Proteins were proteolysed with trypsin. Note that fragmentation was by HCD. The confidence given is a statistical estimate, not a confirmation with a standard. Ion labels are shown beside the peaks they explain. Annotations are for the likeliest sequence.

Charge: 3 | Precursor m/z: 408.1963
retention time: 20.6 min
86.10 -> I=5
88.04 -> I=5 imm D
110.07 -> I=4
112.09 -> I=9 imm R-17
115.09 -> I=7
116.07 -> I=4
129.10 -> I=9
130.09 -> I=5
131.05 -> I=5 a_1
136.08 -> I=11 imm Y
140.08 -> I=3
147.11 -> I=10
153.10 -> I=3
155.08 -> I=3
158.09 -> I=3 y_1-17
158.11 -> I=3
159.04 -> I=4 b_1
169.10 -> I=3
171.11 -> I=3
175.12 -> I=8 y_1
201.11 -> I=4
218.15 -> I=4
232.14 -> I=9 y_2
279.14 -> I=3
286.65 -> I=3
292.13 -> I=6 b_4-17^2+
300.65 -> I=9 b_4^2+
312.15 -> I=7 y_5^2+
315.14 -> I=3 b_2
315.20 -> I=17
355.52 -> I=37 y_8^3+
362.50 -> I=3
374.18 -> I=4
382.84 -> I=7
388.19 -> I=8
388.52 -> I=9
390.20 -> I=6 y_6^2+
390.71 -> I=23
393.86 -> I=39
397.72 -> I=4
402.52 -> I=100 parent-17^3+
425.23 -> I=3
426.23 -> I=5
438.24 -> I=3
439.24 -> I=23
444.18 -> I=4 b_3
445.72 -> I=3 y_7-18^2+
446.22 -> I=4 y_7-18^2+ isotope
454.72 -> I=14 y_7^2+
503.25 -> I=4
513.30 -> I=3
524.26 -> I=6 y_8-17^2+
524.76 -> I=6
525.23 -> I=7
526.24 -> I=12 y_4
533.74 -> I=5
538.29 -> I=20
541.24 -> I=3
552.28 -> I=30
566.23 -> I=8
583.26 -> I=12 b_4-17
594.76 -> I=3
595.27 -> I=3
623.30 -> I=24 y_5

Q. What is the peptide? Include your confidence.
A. [Carbamyl]-DRERPMYGR - firm